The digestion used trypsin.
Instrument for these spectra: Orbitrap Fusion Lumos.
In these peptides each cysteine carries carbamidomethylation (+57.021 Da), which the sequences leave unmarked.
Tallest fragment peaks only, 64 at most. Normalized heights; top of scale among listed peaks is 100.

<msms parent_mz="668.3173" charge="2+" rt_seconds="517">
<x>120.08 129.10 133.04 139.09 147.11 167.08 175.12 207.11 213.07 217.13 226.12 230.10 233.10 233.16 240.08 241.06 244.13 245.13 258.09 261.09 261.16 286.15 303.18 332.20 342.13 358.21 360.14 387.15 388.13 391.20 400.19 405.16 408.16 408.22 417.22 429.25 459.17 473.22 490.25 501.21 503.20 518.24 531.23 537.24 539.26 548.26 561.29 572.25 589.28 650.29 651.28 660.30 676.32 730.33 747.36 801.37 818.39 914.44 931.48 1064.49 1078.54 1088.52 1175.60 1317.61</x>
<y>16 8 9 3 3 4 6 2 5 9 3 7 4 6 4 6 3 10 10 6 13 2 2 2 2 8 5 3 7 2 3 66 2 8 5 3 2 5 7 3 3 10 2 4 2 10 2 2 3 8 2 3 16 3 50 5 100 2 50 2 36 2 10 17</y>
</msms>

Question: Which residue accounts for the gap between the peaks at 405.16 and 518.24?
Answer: The difference is 113.08, which corresponds to leucine or isoleucine (L/I), residue mass 113.08.

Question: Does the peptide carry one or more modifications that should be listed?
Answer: No, nothing to report.

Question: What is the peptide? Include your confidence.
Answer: CPFLAAQMNQR, 0.99

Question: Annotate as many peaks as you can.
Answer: 120.08 -> imm. F, 133.04 -> a_1, 175.12 -> y_1, 217.13 -> PF-CO internal, 230.10 -> a_2, 240.08 -> b_2-H2O, 245.13 -> PF internal, 258.09 -> b_2, 286.15 -> y_2-NH3, 303.18 -> y_2, 332.20 -> FLA internal, 358.21 -> PFL internal, 387.15 -> b_3-H2O, 400.19 -> y_3-NH3, 405.16 -> b_3, 417.22 -> y_3, 429.25 -> PFLA internal, 490.25 -> a_4, 518.24 -> b_4, 531.23 -> y_4-NH3, 548.26 -> y_4, 589.28 -> b_5, 676.32 -> y_5, 730.33 -> y_6-NH3, 747.36 -> y_6, 801.37 -> y_7-NH3, 818.39 -> y_7, 914.44 -> y_8-NH3, 931.48 -> y_8, 1078.54 -> y_9, 1175.60 -> y_10

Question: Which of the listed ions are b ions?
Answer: b2, b3, b4 and b5.